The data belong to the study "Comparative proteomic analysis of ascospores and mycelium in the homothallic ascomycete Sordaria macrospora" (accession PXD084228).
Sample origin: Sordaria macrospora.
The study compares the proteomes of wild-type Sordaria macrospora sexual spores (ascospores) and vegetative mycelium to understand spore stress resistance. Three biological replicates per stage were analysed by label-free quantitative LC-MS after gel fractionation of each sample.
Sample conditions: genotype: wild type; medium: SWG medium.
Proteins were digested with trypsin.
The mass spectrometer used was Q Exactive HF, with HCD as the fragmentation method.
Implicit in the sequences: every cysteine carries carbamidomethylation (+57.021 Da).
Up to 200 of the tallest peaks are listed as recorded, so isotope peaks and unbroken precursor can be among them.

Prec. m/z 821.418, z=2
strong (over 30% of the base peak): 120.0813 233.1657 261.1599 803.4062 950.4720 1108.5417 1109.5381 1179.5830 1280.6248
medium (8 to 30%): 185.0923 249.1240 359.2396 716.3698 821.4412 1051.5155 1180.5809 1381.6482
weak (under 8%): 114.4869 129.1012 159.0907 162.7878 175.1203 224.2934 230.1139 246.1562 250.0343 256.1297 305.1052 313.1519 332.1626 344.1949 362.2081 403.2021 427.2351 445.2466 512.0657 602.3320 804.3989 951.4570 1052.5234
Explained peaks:
| m/z | ion |
|---|---|
| 175.1203 | y1 +R |
| 246.1562 | y2 +A |
| 359.2396 | y3 +I |
| 602.3320 | y5 +NE |
| 716.3698 | y6 +N |
| 803.4062 | y7 +S |
| 950.4720 | y8 +F |
| 1051.5155 | y9 +T |
| 1108.5417 | y10 +G |
| 1179.5830 | y11 +A |
| 1280.6248 | y12 +T |
| 261.1599 | b2 +LF |
| 362.2081 | b3 +T |
| 344.1949 | b3-H2O |
| 445.2466 | b4-H2O |
| 233.1657 | a2 |
| 230.1139 | int. TAG |
| 249.1240 | int. FT |
| 120.0813 | immonium F |
| 1052.5234 | y9 M+1 |
| 1109.5381 | y10 M+1 |
| 1180.5809 | y11 M+1 |
Assignment: LFTTAGTFSNNEIAR
Estimated probability: 0.99
Mods: none
Elemental formula: C72H112N20O24
Monoisotopic mass: 1640.8158 Da
Intensity explained: 81%
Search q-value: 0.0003
From protein: NAD-dependent epimerase/dehydratase domain-containing protein (SMACR_04076, A0A8S8ZKU8)
Residues: 268-282
Species: Sordaria macrospora
Residues whose order the peaks leave open: L1-F2, N11-E12